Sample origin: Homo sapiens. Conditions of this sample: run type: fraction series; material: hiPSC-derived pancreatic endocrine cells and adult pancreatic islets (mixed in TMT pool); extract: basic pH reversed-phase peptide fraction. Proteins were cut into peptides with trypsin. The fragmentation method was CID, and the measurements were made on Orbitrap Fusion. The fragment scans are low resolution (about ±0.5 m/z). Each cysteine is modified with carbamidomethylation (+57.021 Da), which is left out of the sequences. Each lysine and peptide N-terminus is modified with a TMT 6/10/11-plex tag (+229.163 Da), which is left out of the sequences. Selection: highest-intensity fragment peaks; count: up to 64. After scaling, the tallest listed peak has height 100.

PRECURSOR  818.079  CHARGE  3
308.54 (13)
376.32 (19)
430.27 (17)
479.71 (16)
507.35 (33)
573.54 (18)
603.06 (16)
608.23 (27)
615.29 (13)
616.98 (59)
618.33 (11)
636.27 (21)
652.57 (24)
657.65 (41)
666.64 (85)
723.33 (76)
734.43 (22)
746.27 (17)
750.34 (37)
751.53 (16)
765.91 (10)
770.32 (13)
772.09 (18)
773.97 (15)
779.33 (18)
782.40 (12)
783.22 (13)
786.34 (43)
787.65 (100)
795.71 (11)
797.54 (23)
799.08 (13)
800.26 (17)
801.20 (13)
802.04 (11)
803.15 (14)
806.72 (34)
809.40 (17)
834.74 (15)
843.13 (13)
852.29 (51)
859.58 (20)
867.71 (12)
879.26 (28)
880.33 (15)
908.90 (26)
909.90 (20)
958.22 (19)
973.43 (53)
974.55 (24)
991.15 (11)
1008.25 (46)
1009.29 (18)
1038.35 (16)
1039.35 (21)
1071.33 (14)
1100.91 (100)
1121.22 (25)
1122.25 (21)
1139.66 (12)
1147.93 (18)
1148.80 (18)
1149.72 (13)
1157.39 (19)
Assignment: NRDVEMGNSVIEENEMK
Confidence: almost certain, 99%
Calculated mass: 2451.2140 Da
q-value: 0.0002
Protein: Excitatory amino acid transporter 1 (SLC1A3, P43003)
Location: 504-520
Species: Homo sapiens
Measured neutral mass: 2451.215 Da
Assigned peaks: 376.32 -> y1, 507.35 -> y2, 573.54 -> b8 2+, 615.29 -> b3, 616.98 -> b9 2+, 618.33 -> y3-H2O, 636.27 -> y3, 666.64 -> b10 2+, 723.33 -> b11 2+, 750.34 -> y4, 751.53 -> y4 iso1, 787.65 -> b12 2+, 852.29 -> b13 2+, 879.26 -> y5, 880.33 -> y5 iso1, 908.90 -> b14 2+, 973.43 -> b15 2+, 1008.25 -> y6, 1009.29 -> y6 iso1